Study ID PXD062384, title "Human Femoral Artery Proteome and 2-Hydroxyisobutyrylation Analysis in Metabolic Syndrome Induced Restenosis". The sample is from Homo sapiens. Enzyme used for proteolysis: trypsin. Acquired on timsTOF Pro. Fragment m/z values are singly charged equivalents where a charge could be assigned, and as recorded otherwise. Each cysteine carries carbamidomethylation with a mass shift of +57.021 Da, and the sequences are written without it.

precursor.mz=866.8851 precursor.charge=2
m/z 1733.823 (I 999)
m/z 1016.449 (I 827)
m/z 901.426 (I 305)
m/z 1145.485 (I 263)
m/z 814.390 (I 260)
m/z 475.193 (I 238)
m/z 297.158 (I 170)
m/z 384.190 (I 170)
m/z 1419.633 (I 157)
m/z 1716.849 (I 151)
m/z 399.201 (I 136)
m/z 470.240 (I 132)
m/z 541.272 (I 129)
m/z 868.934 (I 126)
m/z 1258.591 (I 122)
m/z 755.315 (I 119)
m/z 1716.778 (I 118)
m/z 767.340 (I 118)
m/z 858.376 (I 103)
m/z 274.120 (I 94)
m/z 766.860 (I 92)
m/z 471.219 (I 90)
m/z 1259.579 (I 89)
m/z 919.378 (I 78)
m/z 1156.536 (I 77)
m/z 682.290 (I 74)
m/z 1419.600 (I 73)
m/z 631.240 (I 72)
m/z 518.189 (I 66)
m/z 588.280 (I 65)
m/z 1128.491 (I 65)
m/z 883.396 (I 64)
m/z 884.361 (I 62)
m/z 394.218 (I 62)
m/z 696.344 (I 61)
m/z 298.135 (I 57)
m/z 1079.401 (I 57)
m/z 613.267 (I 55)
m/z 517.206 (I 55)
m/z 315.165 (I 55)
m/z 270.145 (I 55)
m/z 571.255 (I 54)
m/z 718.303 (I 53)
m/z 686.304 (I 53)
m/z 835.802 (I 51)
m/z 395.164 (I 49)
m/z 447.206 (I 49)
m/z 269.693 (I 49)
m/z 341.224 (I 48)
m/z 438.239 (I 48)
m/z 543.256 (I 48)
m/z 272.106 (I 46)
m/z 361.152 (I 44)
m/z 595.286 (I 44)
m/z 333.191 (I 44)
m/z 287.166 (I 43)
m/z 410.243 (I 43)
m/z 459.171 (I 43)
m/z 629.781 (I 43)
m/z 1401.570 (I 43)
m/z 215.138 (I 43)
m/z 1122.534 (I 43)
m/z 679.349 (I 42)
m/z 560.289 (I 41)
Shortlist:
1. NSLCIEN[Deamidated]SCIAAHDK 99%
Theoretical neutral mass: 1731.7556 Da | Precursor error: +0.0 ppm | Intensity explained: 49% | Organism: Homo sapiens | Observed mass: 1731.756 Da | Order not shown by the fragments: N1-L3, H13-K15
Peak identities:
- LC internal, 274.120
- a3+, 287.166
- b3-H2O+, 297.158
- b3-NH3+, 298.135
- b3+, 315.165
- SLC internal, 361.152
- AAHD internal, 395.164
- y3+, 399.201
- y4+, 470.240
- b4+, 475.193
- CIEN[Deamidated] internal, 518.189
- y5+, 541.272
- a5+, 560.289
- b5-NH3+, 571.255
- b5+, 588.280
- y11++, 629.781
- y7+, 814.390
- prec-NH3++, 858.376
- y8-H2O+, 883.396
- y8+, 901.426
- b8+, 919.378
- y9+, 1016.449
- b9+, 1079.401
- y10+, 1145.485
- y11+, 1258.591
- y12-NH3+, 1401.570